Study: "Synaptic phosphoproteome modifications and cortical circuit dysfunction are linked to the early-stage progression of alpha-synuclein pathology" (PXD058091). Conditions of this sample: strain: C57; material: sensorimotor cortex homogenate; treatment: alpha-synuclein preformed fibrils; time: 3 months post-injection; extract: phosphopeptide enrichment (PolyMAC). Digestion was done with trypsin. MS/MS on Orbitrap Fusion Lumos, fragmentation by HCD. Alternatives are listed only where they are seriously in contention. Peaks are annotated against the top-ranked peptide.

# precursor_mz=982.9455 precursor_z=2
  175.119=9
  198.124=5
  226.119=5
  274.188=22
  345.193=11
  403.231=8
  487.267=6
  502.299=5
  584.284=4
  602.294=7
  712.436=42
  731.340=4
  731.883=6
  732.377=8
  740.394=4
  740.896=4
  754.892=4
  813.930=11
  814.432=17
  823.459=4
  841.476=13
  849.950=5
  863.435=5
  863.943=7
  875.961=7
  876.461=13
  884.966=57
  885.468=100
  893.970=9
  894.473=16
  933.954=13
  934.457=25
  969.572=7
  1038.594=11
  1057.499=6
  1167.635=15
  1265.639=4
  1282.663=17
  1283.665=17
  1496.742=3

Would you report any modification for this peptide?
Yes, it has phosphorylation on S4 and phosphorylation on S8.

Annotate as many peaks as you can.
175.119	y1 +R
274.188	y2 +V
403.231	y3 +E
502.299	y4 +V
712.436	y6 +PI
841.476	y7 +E
969.572	y8 +K
1038.594	y9-H3PO4
1167.635	y10-H3PO4
1282.663	y11-H3PO4
487.267	b5-H3PO4
602.294	b6-H3PO4
731.340	b7-H3PO4
933.954	prec-H3PO4(2+)
934.457	prec-H3PO4(2+) isotope
1283.665	y11-H3PO4 isotope

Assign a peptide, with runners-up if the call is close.
AAFS(ph)KDES(ph)KEPIVEVR
Match confidence: 0.99

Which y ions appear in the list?
y1, y2, y3, y4, y6, y7 and y8.

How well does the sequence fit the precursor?
The m/z should be 982.9419 in theory, so the error is +3.6 ppm.